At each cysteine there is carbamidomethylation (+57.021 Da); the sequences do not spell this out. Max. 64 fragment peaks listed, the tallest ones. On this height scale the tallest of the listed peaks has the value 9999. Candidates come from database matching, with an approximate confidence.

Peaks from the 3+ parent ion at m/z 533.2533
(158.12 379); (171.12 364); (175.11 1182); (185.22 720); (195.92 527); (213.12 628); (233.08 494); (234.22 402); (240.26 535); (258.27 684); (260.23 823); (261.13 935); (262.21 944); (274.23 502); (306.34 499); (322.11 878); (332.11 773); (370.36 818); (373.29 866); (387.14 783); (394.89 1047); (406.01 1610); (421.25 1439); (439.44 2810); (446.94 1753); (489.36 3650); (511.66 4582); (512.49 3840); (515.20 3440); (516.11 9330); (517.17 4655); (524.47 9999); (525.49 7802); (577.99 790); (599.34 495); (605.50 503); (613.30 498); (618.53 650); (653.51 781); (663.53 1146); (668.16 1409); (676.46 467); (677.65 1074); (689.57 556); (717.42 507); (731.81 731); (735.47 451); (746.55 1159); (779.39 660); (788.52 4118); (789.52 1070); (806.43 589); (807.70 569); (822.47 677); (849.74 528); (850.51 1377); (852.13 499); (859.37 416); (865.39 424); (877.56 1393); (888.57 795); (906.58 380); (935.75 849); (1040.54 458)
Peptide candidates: unidentified
Precursor neutral mass: 1596.738 Da

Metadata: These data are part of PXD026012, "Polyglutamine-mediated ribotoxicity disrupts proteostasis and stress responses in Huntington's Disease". Organisms in this study: Homo sapiens and Mus musculus. Sample conditions: method: CID, ion trap MS/MS peak list (MaxQuant). Protease used: trypsin. Fragment m/z values are accurate only to about 0.5.